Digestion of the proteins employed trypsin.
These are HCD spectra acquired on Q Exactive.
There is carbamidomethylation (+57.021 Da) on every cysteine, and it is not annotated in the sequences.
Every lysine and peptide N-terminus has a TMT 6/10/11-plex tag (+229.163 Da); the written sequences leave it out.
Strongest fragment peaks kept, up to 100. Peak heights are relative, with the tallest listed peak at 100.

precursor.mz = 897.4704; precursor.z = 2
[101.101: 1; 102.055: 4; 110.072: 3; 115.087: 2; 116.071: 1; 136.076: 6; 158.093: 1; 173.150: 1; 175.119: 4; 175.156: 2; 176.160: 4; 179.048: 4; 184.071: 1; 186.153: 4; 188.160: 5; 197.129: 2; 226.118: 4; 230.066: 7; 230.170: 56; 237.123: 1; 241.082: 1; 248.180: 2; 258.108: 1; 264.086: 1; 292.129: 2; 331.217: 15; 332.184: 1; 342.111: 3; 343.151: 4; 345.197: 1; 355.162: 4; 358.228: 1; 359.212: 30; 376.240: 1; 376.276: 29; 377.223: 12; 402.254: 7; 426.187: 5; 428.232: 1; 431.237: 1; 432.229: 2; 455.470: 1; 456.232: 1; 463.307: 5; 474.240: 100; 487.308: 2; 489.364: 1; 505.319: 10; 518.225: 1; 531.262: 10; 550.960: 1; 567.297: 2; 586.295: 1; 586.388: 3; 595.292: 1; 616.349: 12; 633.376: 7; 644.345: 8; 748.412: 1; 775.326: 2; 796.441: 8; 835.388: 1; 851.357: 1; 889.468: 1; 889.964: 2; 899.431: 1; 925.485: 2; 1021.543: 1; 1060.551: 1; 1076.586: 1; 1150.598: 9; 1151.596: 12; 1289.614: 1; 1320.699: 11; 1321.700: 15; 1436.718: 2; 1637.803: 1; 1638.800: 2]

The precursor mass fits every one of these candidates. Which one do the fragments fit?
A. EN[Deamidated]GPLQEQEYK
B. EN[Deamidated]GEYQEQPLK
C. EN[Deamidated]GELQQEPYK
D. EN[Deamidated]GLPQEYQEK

Answer: D
Matched b and y ions per candidate: 7 for A, 6 for B, 6 for C and 12 for D.

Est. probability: 99%
Fragment assignments: y1 (376.276) | y2 (505.319) | y3 (633.376) | y4 (796.441) | y5 (925.485) | y7 (1150.598) | y9 (1320.699) | b1 (359.212) | b2 (474.240) | b3 (531.262) | b4 (644.345) | b9 (1289.614) | y2-18 (487.308) | y3-17 (616.349) | b2-18 (456.232) | a1 (331.217) | internal PQ (226.118) | internal QE (258.108) | internal YQ (292.129) | internal PQE (355.162) | internal PQEY (518.225) | internal PQEYQE (775.326) | imm E (102.055) | imm Y (136.076) | whole tag (230.170) | y7 13C (1151.596) | y9 13C (1321.700)